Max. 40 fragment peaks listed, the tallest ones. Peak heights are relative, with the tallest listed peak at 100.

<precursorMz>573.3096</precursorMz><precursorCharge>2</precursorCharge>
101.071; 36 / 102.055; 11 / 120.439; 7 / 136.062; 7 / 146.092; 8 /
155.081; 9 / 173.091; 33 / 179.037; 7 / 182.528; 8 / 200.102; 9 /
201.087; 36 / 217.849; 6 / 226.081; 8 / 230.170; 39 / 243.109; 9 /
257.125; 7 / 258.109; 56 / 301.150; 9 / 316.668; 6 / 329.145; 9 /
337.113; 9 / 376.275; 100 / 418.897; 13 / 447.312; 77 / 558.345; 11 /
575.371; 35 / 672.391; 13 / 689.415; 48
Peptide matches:
1. AEGAQNQAK[TMT6plex]	99%
Mods: a TMT 6/10/11-plex tag on K9; Matched intensity: 86%; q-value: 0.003; Protein match: Ribosome-binding protein 1 (RRBP1, Q9P2E9); Species: Homo sapiens; Order not fixed by the main ion series: A1-E2
Ion assignments: Imm-Q (101.071); Imm-E (102.055); a2 (173.091); AQ internal (200.102); b2 (201.087); cleaved tag (230.170); QN internal (243.109); GAQ internal (257.125); b3 (258.109); a4 (301.150); b4 (329.145); y1 (376.275); y2 (447.312); y3-NH3 (558.345); y3 (575.371); y4-NH3 (672.391); y4 (689.415)

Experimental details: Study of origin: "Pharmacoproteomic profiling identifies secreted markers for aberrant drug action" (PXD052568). The sample was prepared from Homo sapiens. The sample: strain: HepaRG. Digestion protease: trypsin.